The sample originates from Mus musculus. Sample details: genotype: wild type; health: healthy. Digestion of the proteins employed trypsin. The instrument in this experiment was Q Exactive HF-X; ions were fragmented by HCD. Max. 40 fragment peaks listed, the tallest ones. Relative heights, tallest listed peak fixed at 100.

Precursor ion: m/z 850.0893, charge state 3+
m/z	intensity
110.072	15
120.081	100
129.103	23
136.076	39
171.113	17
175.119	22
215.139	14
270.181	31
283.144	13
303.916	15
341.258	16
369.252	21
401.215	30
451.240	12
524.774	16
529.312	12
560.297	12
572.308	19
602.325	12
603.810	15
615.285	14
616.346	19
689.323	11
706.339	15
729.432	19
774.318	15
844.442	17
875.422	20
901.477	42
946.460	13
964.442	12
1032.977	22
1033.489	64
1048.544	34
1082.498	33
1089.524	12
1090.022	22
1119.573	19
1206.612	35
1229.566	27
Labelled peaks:
- y1, 175.119
- y3, 401.215
- y4, 529.312
- y5, 616.346
- y6, 729.432
- y7, 844.442
- y8, 901.477
- y8++, 451.240
- y9, 1048.544
- y9++, 524.774
- y10, 1119.573
- y10++, 560.297
- y11, 1206.612
- y11++, 603.810
- y17++, 964.442
- y18++, 1032.977
- y19++, 1089.524
- b2, 171.113
- b10, 1082.498
- b11, 1229.566
- b11++, 615.285
- b13-H2O++, 706.339
- Imm-H, 110.072
- Imm-F, 120.081
- y19++ isotope, 1090.022
Likeliest peptide: VASILHDDC[+57.0215]AFLSAFGDLSKPER
Reliability: high, 99%
Also possible: none
PTMs: carbamidomethylation on C9 | Calculated mass: 2547.2428 Da | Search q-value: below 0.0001 | Protein: Endoplasmic reticulum resident protein 44 (Erp44, Q9D1Q6) | Position in protein: 181-203 | Order taken from the database: V1-A2, S3-I4, D7-A10, P21-E22